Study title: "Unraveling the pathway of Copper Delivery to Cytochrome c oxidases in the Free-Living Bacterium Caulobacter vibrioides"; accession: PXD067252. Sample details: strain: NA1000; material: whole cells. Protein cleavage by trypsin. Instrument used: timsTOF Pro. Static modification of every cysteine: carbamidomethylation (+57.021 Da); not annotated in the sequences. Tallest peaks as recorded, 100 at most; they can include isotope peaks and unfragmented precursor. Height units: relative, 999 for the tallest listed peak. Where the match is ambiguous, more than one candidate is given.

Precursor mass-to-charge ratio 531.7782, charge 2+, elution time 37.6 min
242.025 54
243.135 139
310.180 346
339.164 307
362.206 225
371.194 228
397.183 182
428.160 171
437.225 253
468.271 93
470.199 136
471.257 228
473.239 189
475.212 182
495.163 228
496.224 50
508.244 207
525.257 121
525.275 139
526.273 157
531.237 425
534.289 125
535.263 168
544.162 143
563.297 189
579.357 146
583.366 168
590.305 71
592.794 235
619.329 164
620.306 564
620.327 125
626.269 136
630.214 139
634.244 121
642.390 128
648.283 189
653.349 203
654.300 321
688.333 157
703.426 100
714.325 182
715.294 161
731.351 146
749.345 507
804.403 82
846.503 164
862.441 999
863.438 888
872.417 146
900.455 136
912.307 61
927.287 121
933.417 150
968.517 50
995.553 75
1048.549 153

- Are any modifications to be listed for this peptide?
  Nope.

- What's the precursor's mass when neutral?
  (m/z − 1.00728) × 2 = 1061.542 Da.

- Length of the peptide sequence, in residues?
  8 amino acid residues.

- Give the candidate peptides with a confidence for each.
  SIIEFYYK
Confidence: very high, 99%

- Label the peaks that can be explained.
  310.180 -> y2, 473.239 -> y3, 620.306 -> y4, 749.345 -> y5, 862.441 -> y6, 731.351 -> y5-H2O, 863.438 -> y6 isotope

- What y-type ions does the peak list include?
  y2, y3, y4, y5 and y6.